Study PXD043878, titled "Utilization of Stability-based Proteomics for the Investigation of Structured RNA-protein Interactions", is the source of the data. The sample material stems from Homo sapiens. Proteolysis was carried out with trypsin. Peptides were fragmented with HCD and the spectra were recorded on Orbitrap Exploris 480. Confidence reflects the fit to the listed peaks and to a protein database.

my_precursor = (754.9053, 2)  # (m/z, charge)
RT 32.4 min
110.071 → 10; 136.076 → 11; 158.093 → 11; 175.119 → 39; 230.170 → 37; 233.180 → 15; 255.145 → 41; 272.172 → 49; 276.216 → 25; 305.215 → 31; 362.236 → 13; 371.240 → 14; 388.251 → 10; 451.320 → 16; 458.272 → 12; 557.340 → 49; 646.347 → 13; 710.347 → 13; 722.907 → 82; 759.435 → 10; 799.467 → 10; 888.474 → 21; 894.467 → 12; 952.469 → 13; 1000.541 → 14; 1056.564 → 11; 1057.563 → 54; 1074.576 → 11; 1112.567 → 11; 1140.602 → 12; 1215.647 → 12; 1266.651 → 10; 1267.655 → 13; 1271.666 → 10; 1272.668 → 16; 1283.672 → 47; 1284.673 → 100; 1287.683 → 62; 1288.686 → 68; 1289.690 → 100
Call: (tmtpro)-M(ox)GGGSIEVSVPR
Confidence in the match: very high
Chemical formula: C57[13C]7H110N16[15N]2O21S
Calculated monoisotopic mass: 1507.7989 Da
Mass error: -1.9 ppm
Cleavages seen: 8 of 11
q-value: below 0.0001
Explained peaks: y1-NH3+ = 158.093, y1+ = 175.119, y2-NH3+ = 255.145, y2+ = 272.172, whole tag = 305.215, y3+ = 371.240, y4+ = 458.272, y5+ = 557.340, b5-CH4SO+ = 646.347, b5+ = 710.347, prec-CH4SO++ = 722.907, b6-CH4SO+ = 759.435, y7+ = 799.467, b7-CH4SO+ = 888.474, b7+ = 952.469, y10+ = 1000.541, y11+ = 1057.563, b9-CH4SO+ = 1074.576